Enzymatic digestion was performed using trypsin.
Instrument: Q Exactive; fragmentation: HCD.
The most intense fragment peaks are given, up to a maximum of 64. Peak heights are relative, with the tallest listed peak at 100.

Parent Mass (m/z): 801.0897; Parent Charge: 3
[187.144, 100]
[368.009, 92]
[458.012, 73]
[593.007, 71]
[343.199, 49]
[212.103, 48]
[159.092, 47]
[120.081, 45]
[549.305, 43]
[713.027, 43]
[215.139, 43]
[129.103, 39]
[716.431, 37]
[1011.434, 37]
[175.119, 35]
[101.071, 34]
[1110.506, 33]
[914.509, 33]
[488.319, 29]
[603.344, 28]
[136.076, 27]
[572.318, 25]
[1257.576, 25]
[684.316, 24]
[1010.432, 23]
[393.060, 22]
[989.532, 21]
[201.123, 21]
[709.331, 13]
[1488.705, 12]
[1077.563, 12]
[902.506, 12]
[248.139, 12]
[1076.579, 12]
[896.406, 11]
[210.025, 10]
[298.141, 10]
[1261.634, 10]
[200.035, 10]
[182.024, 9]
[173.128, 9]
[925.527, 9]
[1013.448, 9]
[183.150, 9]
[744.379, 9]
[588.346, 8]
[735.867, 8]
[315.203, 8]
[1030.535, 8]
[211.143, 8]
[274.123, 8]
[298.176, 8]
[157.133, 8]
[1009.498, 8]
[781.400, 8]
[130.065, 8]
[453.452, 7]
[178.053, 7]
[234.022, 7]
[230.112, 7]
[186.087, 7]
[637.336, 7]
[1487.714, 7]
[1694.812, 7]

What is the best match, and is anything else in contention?
ASALAC[Carbamidomethyl]LKVPEANSSWLDTVIR
How sure: firm
Lower-ranked matches: n/a

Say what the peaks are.
y1 +R at 175.119; y4 +TVI at 488.319; y5 +D at 603.344; y6 +L at 716.431; y7 +W at 902.506; y8 +S at 989.532; y9 +S at 1076.579; y11 +AN at 1261.634; y13++ +PE at 744.379; b3 +ASA at 230.112; b4 +L at 343.199; b9 at 914.509; y13-NH3++ at 735.867; y19-H2O++ at 1077.563; b3-H2O at 212.103; a4 at 315.203; internal PEA at 298.141; W immonium at 159.092

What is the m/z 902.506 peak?
Assignment for m/z 902.506: y7, i.e. the last 7 residues (WLDTVIR), charge 1+.

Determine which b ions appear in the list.
b3, b4 and b9.

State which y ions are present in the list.
y1, y4, y5, y6, y7, y8, y9, y11 and y13.